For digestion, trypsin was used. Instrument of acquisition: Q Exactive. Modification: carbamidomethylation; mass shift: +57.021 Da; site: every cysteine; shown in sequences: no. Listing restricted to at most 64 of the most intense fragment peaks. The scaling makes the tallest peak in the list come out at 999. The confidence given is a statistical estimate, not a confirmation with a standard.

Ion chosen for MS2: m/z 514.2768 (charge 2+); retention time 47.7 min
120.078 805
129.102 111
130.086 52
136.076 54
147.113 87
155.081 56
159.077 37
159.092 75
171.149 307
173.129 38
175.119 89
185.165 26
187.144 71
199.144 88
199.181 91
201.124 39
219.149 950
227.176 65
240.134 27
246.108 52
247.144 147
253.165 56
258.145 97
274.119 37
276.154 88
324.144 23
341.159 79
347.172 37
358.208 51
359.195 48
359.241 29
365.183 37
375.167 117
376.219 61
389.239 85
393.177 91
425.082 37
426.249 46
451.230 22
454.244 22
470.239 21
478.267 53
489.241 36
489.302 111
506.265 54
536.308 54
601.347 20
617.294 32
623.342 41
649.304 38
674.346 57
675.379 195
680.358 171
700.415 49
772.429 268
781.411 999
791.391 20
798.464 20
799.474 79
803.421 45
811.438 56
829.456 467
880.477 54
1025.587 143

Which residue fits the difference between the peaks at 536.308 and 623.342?
The gap is 87.034, which matches serine (S), residue mass 87.032.

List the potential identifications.
FVTGSFIEK
Chance of being right: 0.99

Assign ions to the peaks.
imm F: 120.078
y1-H2O: 129.102
y1-NH3: 130.086
y1: 147.113
int(TG): 159.077
int(VT-CO): 173.129
int(VT): 201.124
a2: 219.149
int(TGS): 246.108
b2: 247.144
y2-H2O: 258.145
y2: 276.154
y3: 389.239
int(TGSF): 393.177
y4: 536.308
y5: 623.342
y6: 680.358
y7: 781.411
y8: 880.477

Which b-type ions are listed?
b2.

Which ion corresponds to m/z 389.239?
The m/z 389.239 peak is y3, meaning the last 3 residues (IEK), charge 1+.